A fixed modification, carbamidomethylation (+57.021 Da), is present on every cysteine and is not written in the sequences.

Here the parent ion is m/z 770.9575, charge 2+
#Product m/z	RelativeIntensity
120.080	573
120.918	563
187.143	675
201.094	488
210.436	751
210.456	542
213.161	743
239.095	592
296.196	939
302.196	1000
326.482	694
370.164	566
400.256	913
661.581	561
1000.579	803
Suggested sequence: LVTINPSLVFGPGVK
How sure: 60%
Next best: other - 40%
Measured neutral mass: 1539.900 Da
Interpreted peaks:
mz,ion
120.080,immonium F
213.161,b2
296.196,b3-H2O
400.256,y4
1000.579,y10

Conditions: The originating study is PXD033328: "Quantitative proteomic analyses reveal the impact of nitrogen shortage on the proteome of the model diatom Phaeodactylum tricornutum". Sample origin: Phaeodactylum tricornutum. Experimental condition: strain: Pt1 CCMP2561; material: cells; time: 7 days. Digestion: trypsin. Instrument used: Q Exactive HF. Fragmentation used: HCD.